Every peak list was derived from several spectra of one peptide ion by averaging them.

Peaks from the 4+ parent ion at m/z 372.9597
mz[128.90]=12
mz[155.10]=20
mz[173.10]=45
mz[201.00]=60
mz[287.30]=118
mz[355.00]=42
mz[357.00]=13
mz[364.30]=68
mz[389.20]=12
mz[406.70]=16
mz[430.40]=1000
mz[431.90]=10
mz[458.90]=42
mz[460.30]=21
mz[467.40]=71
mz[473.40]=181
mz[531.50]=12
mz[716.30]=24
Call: AEARPIYDIANKK, 0.99
Modified residues: none
Molecular formula: C66H109N19O20
Theoretical neutral mass: 1487.8096 Da
Cleavages seen: 5 of 12
Taxon: Escherichia coli
Assigned peaks:
| m/z | ion |
|---|---|
| 173.10 | a(2) |
| 201.00 | b(2) |
| 287.30 | y(5)++ |
| 389.20 | y(3) |
| 430.40 | y(11)+++ |
| 458.90 | b(8)++ |
| 460.30 | y(4) |
| 473.40 | y(12)+++ |

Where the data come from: Sample species: Escherichia coli. Ion dissociation was performed by CID. Fragments were measured at unit resolution, so match them within 0.5 m/z.